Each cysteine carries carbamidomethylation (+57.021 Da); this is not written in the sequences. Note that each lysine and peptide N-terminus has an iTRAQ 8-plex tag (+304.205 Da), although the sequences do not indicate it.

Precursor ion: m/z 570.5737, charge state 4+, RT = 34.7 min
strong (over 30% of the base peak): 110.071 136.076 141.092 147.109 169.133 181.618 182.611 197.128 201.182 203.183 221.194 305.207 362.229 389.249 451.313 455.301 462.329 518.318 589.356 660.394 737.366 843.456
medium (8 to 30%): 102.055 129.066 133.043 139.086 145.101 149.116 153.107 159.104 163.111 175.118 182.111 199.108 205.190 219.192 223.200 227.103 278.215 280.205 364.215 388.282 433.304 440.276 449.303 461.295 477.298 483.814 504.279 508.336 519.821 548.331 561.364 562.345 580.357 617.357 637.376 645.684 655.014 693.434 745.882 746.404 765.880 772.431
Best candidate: GVGAAAGSEKPEIDTLR [confident, 99%]
PTMs: only the fixed ones
Molecular formula: C84[13C]14H167N27[15N]2O32
Mass error: -3.7 ppm
Matched intensity: 25%
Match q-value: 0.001
Measured neutral mass: 2278.266 Da
Stretches of unproven order: A6-K10, T15-L16
Peaks accounted for: b3 at 518.32, b4 at 589.36, y7 at 843.46, b1 at 362.23, b5 at 660.39, y3 at 389.25, b2 at 461.30, y1 at 175.12, E immonium at 102.06, y5 at 617.36, a4 at 561.36, a2 at 433.30, y4 at 504.28, y6 at 746.40

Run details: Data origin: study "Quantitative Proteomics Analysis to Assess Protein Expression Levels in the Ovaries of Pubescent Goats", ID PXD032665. Sample origin: Capra hircus. Protein cleavage by trypsin. Measurements were performed with Q Exactive HF as the instrument.